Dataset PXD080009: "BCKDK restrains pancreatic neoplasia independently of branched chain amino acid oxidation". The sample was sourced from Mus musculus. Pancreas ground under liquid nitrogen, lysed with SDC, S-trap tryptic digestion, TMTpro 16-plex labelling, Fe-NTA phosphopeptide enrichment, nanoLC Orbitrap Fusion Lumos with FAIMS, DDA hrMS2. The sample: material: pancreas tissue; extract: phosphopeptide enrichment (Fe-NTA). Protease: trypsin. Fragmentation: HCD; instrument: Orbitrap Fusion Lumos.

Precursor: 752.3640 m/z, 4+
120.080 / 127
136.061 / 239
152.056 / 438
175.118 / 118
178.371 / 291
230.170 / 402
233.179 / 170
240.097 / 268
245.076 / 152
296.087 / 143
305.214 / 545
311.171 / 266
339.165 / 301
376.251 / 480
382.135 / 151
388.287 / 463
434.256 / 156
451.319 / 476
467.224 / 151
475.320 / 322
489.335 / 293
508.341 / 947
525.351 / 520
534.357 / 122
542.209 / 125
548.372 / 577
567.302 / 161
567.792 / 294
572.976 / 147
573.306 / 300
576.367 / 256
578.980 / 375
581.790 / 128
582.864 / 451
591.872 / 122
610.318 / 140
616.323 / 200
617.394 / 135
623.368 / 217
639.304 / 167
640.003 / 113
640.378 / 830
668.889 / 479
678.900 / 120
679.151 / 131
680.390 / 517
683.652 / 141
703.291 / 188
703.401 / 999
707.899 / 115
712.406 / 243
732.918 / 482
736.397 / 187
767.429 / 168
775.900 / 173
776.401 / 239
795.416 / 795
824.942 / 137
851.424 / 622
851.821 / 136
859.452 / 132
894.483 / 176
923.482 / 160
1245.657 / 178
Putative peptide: [TMTpro]-AIQK[TMTpro]DDGQS[Phospho]DS[Phospho]QAVDGDGK[TMTpro]
Confidence in the match: 99%
Modified residues: a TMTpro tag on the N-terminus, a TMTpro tag on K4, phosphorylation on S9, phosphorylation on S11 and a TMTpro tag on K19; Formula: C100[13C]21H201N27[15N]6O50P2; Error: +2.2 ppm; Bonds covered: 14 of 18; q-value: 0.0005; Protein's organism: Mus musculus; Measured neutral mass: 3005.427 Da
Peak assignments:
y1 451.319
y2 508.341
y3 623.368
y4 680.390
y5 795.416
y6 894.483
b1 376.251
b2 489.335
b3 617.394
b4(2+) 525.351
b5(2+) 582.864
b6(2+) 640.378
b7(2+) 668.889
b8(2+) 732.918
b9-H3PO4(2+) 767.429
b10-H3PO4(2+) 824.942
whole tag 305.214